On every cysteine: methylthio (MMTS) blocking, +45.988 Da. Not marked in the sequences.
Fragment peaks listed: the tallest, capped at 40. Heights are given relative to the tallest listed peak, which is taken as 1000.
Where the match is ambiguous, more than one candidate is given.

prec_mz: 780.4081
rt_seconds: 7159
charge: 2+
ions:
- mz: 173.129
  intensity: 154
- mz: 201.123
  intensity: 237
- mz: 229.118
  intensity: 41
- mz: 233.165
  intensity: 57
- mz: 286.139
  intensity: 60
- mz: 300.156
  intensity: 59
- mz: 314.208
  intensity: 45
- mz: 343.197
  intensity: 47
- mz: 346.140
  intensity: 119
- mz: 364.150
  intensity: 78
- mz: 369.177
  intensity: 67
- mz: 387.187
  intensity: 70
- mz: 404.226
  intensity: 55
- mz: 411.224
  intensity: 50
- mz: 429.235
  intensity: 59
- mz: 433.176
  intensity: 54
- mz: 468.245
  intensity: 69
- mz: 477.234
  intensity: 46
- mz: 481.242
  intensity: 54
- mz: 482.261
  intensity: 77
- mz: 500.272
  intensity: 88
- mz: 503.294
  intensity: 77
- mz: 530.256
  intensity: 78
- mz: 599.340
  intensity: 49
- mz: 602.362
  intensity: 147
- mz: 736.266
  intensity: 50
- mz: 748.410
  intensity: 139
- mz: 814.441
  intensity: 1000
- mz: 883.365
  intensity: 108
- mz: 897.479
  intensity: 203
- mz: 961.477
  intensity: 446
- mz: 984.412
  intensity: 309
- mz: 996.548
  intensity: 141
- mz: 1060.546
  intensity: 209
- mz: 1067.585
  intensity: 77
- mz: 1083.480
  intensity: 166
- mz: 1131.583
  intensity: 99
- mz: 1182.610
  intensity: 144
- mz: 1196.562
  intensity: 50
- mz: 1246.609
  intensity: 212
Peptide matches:
#1 SLIDAVM[+15.9949]PDVVQTR (0.99)
Mods: oxidation on M7 | Formula: C66H114N18O23S | Calculated monoisotopic mass: 1558.8025 Da | Precursor error: -0.5 ppm | Backbone bonds with an ion: 9 of 13 | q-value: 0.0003
Identified fragments: y3+ at 404.226; y4+ at 503.294; y5+ at 602.362; y7+ at 814.441; y8+ at 961.477; y8++ at 481.242; y9+ at 1060.546; y10+ at 1131.583; y11+ at 1246.609; b2+ at 201.123; b3+ at 314.208; b4+ at 429.235; b5+ at 500.272; b6+ at 599.340; y8-CH4SO+ at 897.479; y9-CH4SO+ at 996.548; y10-CH4SO+ at 1067.585; y11-CH4SO+ at 1182.610; b4-H2O+ at 411.224; b5-H2O+ at 482.261; a2+ at 173.129; prec-CH4SO++ at 748.410; internal ID at 229.118; internal DAV at 286.139; internal IDA at 300.156; internal DAVM[+15.9949] at 433.176

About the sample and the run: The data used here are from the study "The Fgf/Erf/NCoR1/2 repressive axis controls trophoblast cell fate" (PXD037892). The sample comes from Mus musculus. Experimental condition: strain: TSGFP trophoblast stem cell line; material: trophoblast stem cells; genotype: Tbl1x-3xFlag overexpression; treatment: PD0325901; dose: 3 µM; extract: anti-FLAG co-immunoprecipitation of nuclear extract, on-bead digest; method: Orbitrap Fusion Lumos. The protease here was trypsin. The method of fragmentation was HCD.